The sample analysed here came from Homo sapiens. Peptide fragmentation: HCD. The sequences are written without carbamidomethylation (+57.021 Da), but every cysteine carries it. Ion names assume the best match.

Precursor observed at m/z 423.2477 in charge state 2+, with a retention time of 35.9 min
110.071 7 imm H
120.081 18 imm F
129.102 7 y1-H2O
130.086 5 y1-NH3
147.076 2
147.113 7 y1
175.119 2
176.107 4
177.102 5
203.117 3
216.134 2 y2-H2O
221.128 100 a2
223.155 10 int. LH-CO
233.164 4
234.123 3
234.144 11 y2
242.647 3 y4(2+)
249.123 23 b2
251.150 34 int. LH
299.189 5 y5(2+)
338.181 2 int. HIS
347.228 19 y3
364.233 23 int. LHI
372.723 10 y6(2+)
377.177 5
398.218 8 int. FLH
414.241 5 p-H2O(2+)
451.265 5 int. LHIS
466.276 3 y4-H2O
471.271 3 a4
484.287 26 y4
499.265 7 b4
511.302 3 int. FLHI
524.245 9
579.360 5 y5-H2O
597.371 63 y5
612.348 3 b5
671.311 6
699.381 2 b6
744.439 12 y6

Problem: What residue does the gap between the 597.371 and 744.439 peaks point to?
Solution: The difference is 147.068, which corresponds to phenylalanine (F), residue mass 147.068.

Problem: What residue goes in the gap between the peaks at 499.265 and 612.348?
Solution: The difference is 113.083, which corresponds to leucine or isoleucine (L/I), residue mass 113.084.

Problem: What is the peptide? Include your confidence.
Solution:
#1 TFLHISK: very strong, 99%

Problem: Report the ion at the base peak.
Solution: m/z 221.128 = a2; the first 2 residues (TF), charge 1+, minus CO.